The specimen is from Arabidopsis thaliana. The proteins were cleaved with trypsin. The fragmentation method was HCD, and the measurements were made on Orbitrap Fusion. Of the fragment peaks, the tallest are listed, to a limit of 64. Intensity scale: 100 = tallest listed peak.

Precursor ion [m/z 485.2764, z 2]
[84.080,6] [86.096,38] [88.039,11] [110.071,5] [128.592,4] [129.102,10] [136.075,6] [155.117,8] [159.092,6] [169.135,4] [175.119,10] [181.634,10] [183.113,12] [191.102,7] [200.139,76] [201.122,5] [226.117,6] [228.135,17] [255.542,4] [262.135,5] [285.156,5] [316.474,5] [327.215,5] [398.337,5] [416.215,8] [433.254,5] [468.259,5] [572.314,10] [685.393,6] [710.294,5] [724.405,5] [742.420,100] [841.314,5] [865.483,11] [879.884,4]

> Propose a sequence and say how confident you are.
  NLGLRPGATA: 0.99

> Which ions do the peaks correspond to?
y2+ (191.102), y3+ (262.135), y5+ (416.215), y6+ (572.314), y7+ (685.393), y8+ (742.420), b2+ (228.135), b3+ (285.156), y8-H2O+ (724.405), a2+ (200.139), internal PGA (226.117), internal GLR (327.215), imm. L/I (86.096)